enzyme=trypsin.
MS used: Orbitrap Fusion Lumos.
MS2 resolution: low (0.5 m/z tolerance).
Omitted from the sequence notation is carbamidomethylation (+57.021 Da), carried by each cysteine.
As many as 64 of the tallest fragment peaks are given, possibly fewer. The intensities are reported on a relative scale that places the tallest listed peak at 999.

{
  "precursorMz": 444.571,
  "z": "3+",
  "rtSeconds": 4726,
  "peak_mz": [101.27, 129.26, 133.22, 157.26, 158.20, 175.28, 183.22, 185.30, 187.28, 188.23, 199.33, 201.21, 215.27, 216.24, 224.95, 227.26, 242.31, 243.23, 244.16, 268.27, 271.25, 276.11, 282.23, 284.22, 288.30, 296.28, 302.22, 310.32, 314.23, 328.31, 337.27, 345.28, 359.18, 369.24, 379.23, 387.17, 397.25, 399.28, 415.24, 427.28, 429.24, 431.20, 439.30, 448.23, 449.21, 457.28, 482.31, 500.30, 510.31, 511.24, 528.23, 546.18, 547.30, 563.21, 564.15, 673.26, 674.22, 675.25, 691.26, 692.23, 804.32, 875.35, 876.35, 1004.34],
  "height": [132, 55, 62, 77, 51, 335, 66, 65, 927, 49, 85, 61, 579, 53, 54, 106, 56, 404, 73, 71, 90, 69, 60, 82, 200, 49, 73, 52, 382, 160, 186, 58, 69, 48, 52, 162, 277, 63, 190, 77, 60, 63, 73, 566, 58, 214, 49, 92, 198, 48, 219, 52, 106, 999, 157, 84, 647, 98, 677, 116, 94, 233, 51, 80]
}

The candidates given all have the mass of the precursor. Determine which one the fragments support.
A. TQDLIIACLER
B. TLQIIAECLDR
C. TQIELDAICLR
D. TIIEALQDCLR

Candidate D: TIIEALQDCLR. Number of matched b and y ions: 2 for A, 6 for B, 5 for C and 14 for D.

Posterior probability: 0.99
Annotated peaks: 175.28 is y1 | 187.28 is a2 | 215.27 is b2 | 271.25 is y2-NH3 | 282.23 is y4²⁺ | 288.30 is y2 | 310.32 is b3-H2O | 328.31 is b3 | 337.27 is y5-H2O²⁺ | 431.20 is y3-NH3 | 439.30 is b4-H2O | 448.23 is y3 | 449.21 is y3+i | 457.28 is b4 | 510.31 is b5-H2O | 511.24 is b5-H2O+i | 528.23 is b5 | 546.18 is y4-NH3 | 563.21 is y4 | 564.15 is y4+i | 691.26 is y5 | 692.23 is y5+i | 804.32 is y6 | 875.35 is y7 | 876.35 is y7+i | 1004.34 is y8